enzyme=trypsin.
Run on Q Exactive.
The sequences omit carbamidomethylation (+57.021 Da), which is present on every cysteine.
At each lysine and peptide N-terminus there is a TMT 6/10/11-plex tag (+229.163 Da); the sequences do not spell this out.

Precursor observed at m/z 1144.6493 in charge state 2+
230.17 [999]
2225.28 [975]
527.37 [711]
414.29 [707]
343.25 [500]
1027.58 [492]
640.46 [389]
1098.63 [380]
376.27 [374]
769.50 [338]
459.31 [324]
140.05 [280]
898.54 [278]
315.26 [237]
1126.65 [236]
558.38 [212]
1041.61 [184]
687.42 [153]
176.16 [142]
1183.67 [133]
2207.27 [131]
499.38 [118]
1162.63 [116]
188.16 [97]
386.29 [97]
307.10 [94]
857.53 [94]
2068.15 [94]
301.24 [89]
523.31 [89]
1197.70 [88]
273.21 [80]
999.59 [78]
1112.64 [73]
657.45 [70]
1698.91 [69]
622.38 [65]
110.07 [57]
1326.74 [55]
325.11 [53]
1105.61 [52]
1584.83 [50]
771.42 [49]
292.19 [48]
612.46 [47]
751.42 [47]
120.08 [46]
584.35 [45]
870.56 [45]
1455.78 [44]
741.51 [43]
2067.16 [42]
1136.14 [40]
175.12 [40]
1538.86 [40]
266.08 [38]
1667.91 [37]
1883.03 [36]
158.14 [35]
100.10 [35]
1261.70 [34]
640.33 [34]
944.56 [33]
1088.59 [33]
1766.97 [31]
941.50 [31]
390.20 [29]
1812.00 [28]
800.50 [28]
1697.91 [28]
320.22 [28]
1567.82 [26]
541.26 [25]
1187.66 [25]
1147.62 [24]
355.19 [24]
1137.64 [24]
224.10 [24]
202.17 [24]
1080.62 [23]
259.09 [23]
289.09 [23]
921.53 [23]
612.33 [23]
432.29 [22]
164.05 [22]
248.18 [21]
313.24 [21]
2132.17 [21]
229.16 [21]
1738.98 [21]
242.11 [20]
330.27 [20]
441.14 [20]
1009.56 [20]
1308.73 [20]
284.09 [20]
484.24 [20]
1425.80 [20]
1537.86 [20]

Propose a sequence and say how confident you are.
LALLEEEVGPSGIEVM[+15.9949]K, confident, 99%

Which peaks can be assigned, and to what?
230.17  intact tag
527.37  b3
414.29  b2
343.25  b1
1027.58  b7
640.46  b4
1098.63  y9-64
376.27  y1
769.50  b5
459.31  y2-64
898.54  b6
315.26  a1
1126.65  b8
558.38  y3-64
1041.61  y8-64
687.42  y4-64
1183.67  b9
499.38  a3
1162.63  y9
386.29  a2
857.53  y6-64
523.31  y2
1197.70  y10-64
999.59  a7
1112.64  prec-64^2
622.38  y3
1326.74  y11-64
1105.61  y8
1584.83  y13-64
612.46  a4
751.42  y4
1455.78  y12-64
741.51  a5
1261.70  y10
944.56  y7-64
800.50  y5-64
1697.91  y14-64
355.19  internal PSGI
224.10  internal GPS-18
259.09  internal EE
921.53  y6
242.11  internal GPS
484.24  internal PSGIE
1537.86  b13

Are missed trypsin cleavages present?
None.

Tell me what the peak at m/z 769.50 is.
Ion b5 is the peak at m/z 769.50: the first 5 residues (LALLE), charge 1+.

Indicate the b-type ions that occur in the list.
b1, b2, b3, b4, b5, b6, b7, b8, b9 and b13.